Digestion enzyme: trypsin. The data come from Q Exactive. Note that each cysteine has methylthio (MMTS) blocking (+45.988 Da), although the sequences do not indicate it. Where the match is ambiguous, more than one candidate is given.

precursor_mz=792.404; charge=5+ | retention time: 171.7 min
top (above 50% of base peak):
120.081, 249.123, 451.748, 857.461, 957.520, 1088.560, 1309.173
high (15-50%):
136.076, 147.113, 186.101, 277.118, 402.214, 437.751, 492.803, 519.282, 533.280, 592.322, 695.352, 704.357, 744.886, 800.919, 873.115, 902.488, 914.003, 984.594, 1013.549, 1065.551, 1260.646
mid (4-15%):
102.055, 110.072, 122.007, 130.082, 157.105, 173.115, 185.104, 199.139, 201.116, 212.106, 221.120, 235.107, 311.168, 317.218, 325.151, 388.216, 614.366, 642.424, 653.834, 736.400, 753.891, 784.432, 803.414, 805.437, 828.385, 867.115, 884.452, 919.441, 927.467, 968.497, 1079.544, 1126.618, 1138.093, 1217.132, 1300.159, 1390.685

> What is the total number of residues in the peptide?
Residues: 34.

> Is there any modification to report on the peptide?
Negative.

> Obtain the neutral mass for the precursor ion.
3956.984 Da = 5 × (m/z − 1.00728).

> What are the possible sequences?
FEPPLFHPNVYPSGTVCLSILEEDKDWRPAITIK, 99%

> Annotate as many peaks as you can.
mz,ion
102.06,imm E
110.07,imm H
120.08,imm F
136.08,imm Y
147.11,y1
249.12,a2
277.12,b2
492.80,y8++
592.32,internal PPLFH
614.37,y10++
642.42,y6
736.40,y12++
800.92,y13++
857.46,y14++
873.12,y23+++
914.00,y15++
927.47,y24+++
957.52,y16++
984.59,y8
1088.56,y18++
1138.09,y19++
1217.13,y21++
1260.65,y22++
1300.16,y23-H2O++
1309.17,y23++

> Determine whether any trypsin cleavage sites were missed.
Yes: after K25 (1 in all).

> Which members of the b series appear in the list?
b2.

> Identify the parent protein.
SUMO-conjugating enzyme UBC9 (UBE2I, P63283), residues 77 to 110.